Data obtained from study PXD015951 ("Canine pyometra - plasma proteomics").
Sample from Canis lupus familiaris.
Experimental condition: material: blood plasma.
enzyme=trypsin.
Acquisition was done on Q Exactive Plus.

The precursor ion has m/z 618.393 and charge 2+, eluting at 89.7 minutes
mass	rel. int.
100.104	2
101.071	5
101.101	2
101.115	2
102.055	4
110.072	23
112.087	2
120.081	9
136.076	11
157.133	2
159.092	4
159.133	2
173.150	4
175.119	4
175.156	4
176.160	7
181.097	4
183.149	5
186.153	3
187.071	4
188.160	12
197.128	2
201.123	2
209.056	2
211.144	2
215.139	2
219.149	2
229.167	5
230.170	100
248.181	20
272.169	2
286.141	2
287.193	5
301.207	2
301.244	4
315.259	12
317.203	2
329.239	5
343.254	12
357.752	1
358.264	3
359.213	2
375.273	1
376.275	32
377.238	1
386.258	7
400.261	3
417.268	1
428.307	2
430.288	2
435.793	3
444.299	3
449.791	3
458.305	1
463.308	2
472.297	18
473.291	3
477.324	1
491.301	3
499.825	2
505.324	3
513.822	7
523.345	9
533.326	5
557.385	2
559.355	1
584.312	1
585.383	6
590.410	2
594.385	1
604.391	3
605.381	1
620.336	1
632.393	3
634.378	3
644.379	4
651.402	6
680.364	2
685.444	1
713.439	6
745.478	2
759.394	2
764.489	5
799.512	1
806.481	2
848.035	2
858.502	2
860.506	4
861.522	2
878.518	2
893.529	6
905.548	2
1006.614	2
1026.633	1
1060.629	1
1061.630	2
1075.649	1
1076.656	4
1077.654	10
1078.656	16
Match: [+229.1629]-GVFVLN[+0.9840]K[+229.1629] (confidence 75%) / another sequence or form (confidence 25%)
Measured neutral mass: 1234.771 Da
Explained peaks: imm F 120.081; whole tag 230.170; b1 287.193; a2 358.264; y1 376.275; b2 386.258; y2-H2O 473.291; y2 491.301; b3 533.326; y3 604.391; b4 632.393; y4-H2O 685.444; b5 745.478; b6 860.506